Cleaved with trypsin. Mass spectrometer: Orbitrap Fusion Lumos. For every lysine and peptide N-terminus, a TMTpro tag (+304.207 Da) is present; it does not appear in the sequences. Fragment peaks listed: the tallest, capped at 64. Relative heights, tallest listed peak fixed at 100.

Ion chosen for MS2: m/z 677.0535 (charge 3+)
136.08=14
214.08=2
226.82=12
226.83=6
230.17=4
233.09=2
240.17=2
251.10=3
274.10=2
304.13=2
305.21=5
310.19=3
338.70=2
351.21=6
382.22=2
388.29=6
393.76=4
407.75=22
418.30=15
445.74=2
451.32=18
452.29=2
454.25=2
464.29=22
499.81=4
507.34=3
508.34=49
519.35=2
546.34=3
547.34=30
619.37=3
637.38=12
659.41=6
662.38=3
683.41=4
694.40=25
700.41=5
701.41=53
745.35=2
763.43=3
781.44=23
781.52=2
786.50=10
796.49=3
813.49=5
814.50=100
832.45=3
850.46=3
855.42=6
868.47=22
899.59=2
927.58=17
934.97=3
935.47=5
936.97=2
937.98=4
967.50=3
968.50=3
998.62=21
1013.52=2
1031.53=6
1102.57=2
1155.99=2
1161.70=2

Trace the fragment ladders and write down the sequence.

With a charge of 3+, the precursor at m/z 677.0535 amounts to 2028.139 Da as a neutral molecule.

With water plus a proton (19.018) as the starting point, the y ladder from the C-terminus reads:
y1 451.32: +432.30 = K(+304.21)
y2 508.34: +57.02 = G
y3 637.38: +129.04 = E
y4 694.40: +57.02 = G
y5 781.44: +87.04 = S
y6 868.47: +87.03 = S
y7 1031.53: +163.06 = Y
y8 1102.57: +71.04 = A
Going from the last y ion to the whole peptide (MH+): 926.58 = a gap that this step does not resolve

b ions read from the N-terminal end; the starting point is a proton (1.007):
b1 418.30: +417.29 = L/I with the terminal +304.21
b2 547.34: +129.04 = E
b4 701.41: +154.07 = a gap consistent with G + P
b5 814.50: +113.09 = L/I
b6 927.58: +113.08 = L/I
b7 998.62: +71.04 = A

These steps get as far as LE[154.07]LLAYSSGEGK, leaving the gaps open. Mass does not tell L from I, so L stands for either.

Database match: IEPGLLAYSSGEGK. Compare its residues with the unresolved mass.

154.07: PG, 154.074 by calculation
Total: 2028.139 Da calculated, 2028.139 Da from the precursor.

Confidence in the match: very high
Interpreted peaks: 136.08: imm Y, 233.09: int. YS-18, 251.10: int. YS, 274.10: int. SGE, 305.21: cleaved tag, 310.19: y3-18^2, 338.70: y4-18^2, 382.22: y5-18^2, 418.30: b1, 451.32: y1, 452.29: int. PGLLA, 508.34: y2, 519.35: a2, 547.34: b2, 619.37: y3-18, 637.38: y3, 683.41: b4-18, 694.40: y4, 701.41: b4, 763.43: y5-18, 781.44: y5, 786.50: a5, 796.49: b5-18, 814.50: b5, 850.46: y6-18, 868.47: y6, 899.59: a6, 927.58: b6, 998.62: b7, 1013.52: y7-18, 1031.53: y7, 1102.57: y8